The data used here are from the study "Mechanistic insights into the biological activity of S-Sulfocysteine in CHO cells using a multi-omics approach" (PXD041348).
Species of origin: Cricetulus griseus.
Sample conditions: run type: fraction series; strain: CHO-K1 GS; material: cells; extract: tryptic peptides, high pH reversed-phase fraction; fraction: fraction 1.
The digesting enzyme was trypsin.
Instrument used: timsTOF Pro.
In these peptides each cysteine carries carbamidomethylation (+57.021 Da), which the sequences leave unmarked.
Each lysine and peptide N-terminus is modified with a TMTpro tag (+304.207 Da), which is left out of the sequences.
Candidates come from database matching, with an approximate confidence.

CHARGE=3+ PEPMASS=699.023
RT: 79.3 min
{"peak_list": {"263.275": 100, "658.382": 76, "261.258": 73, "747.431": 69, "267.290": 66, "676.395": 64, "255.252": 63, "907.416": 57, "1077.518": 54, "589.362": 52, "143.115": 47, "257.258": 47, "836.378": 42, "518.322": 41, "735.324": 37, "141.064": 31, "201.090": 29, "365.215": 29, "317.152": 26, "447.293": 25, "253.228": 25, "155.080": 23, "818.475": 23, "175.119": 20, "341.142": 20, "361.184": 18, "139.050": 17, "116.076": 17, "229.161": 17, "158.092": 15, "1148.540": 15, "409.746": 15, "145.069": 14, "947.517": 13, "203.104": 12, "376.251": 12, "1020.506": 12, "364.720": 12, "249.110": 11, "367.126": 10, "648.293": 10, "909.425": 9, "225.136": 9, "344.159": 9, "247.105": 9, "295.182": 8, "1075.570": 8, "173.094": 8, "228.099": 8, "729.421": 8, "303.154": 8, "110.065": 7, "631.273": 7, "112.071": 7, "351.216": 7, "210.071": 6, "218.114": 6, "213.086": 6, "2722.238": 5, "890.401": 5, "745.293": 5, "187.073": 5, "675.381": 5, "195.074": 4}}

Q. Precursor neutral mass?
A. Neutral mass: 2094.047 Da; formula: (m/z − 1.00728) × 3.

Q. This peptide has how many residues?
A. Length: 20 residues.

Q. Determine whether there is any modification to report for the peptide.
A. The answer is no.

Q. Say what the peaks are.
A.
175.119 y1 +R
361.184 y3 +GE
648.293 y6 +GTE
735.324 y7 +S
836.378 y8 +T
907.416 y9 +A
1020.506 y10 +I
1077.518 y11 +G
1148.540 y12 +A
376.251 b1 +A
447.293 b2 +A
518.322 b3 +A
589.362 b4 +A
676.395 b5 +S
747.431 b6 +A
818.475 b7 +A
947.517 b8 +E
1075.570 b10 +AG
158.092 y1-NH3
344.159 y3-NH3
631.273 y6-NH3
890.401 y9-NH3
658.382 b5-H2O
729.421 b6-H2O
155.080 int AT-H2O
173.094 int AT
187.073 int EG

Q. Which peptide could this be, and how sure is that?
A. AAAASAAEAGIATSGTEGER (prob. 0.99)

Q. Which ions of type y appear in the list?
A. y1, y3, y6, y7, y8, y9, y10, y11 and y12.

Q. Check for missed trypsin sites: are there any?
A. Zero.

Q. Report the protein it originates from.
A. 26S proteasome non-ATPase regulatory subunit 4 (H671_1g1430, A0A2Z6LPQ5), residues 812 to 831 (not unique: other genes encoding it, 1).

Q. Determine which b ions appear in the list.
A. b1, b2, b3, b4, b5, b6, b7, b8 and b10.